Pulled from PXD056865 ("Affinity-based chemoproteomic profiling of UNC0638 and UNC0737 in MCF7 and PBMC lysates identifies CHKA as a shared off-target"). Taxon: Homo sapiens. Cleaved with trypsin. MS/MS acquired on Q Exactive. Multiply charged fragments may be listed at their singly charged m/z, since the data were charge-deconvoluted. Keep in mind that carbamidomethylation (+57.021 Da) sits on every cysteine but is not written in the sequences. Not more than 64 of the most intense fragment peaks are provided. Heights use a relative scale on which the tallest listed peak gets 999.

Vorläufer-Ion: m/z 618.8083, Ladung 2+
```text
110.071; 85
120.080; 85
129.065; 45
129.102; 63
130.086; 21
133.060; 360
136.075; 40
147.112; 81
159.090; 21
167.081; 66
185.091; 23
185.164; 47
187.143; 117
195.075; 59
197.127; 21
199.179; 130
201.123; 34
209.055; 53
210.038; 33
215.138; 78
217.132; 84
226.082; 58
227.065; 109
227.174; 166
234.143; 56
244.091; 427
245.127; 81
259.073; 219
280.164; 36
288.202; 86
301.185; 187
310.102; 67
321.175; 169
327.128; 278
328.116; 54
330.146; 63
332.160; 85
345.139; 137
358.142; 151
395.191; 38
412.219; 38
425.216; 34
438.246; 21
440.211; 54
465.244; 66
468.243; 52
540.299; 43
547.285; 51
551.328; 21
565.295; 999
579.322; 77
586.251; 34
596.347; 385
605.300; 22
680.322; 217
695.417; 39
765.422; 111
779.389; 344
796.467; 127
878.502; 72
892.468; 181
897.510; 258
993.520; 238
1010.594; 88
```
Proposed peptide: DQTIVDPFSSK
Confidence: confident, 99%
Modified residues: none
Formula: C54H85N13O20
Cleavages seen: 9 of 10
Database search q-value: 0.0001
Protein: Structural maintenance of chromosomes protein 3 (SMC3, Q9UQE7)
Species: Homo sapiens
Measured neutral mass: 1235.602 Da
Order not fixed by the main ion series: D1-Q2
Peak identities:
* 120.080 = imm. F
* 129.102 = y1-H2O
* 130.086 = y1-NH3
* 147.112 = y1
* 187.143 = TI-CO internal
* 197.127 = TI-H2O internal
* 215.138 = TI internal
* 217.132 = PF-CO internal
* 226.082 = b2-H2O
* 227.065 = b2-NH3
* 234.143 = y2
* 244.091 = b2
* 245.127 = PF internal
* 321.175 = y3
* 327.128 = b3-H2O
* 328.116 = b3-NH3
* 332.160 = PFS internal
* 345.139 = b3
* 440.211 = b4-H2O
* 468.243 = y4
* 547.285 = y5-H2O
* 565.295 = y5
* 680.322 = y6
* 779.389 = y7
* 892.468 = y8
* 993.520 = y9